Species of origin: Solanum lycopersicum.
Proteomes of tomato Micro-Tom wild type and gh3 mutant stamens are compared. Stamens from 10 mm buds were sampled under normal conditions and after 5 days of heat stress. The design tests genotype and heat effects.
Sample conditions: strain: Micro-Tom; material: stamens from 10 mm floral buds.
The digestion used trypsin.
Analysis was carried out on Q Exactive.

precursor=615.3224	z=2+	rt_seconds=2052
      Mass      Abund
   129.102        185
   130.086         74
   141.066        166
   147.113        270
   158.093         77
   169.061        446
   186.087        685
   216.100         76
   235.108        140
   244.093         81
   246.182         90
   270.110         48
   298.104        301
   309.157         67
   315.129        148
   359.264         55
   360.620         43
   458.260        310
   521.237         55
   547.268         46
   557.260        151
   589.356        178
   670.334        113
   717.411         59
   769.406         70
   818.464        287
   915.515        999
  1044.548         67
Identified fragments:
147.113	y1
246.182	y2
359.264	y3
589.356	y5
717.411	y6
818.464	y7
915.515	y8
458.260	y8++
1044.548	y9
186.087	b2
315.129	b3
129.102	y1-H2O
130.086	y1-NH3
169.061	b2-NH3
298.104	b3-NH3
158.093	a2
216.100	internal NE-CO
244.093	internal NE
557.260	internal PTQTE
Best candidate: ANEPTQTEIVK
Confidence: 99%
Modifications: none
Chemical formula: C52H88N14O20
Calculated monoisotopic mass: 1228.6299 Da
Precursor mass error: +0.3 ppm
Explained intensity: 86%
Bond coverage: 8 of 10
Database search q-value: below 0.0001
Protein match: phosphomevalonate kinase (PMK2, A0A3Q7HTG9)
Neutral mass: 1228.630 Da